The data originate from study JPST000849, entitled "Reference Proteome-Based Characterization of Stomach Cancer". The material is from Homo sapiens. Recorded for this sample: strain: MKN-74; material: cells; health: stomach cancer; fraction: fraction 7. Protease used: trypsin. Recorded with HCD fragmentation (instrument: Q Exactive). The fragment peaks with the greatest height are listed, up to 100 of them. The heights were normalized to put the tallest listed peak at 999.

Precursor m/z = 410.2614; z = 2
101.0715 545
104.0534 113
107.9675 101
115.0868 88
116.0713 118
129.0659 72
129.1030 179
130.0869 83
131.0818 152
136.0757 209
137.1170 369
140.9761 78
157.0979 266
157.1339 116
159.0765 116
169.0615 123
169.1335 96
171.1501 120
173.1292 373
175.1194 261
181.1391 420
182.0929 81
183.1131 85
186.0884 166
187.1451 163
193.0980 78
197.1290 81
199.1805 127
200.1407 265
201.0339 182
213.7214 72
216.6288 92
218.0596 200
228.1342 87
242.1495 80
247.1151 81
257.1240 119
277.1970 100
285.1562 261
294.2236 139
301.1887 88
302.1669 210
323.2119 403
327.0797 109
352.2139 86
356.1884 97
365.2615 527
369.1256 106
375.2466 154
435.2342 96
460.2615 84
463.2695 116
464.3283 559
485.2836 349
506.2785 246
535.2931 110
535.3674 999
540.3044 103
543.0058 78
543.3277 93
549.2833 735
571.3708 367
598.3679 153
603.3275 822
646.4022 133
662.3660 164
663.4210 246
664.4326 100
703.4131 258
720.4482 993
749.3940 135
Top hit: VGQAVALR(+6)
Conf.: 99%
Modified residues: a heavy SILAC label on R8; Elemental formula: C29[13C]6H64N12O10; Precursor mass error: +1.6 ppm; Intensity explained: 40%; Bond coverage: 7 of 7; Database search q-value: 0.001
Assigned peaks:
mz,ion
101.0715,imm Q
129.1030,a2
157.0979,b2
181.1391,y1
242.1495,int(AVA)
257.1240,int(GQA)
277.1970,y2-NH3
285.1562,b3
294.2236,y2
352.2139,y7-NH3^2
356.1884,b4
365.2615,y3
464.3283,y4
535.3674,y5
646.4022,y6-NH3
663.4210,y6
703.4131,y7-NH3
720.4482,y7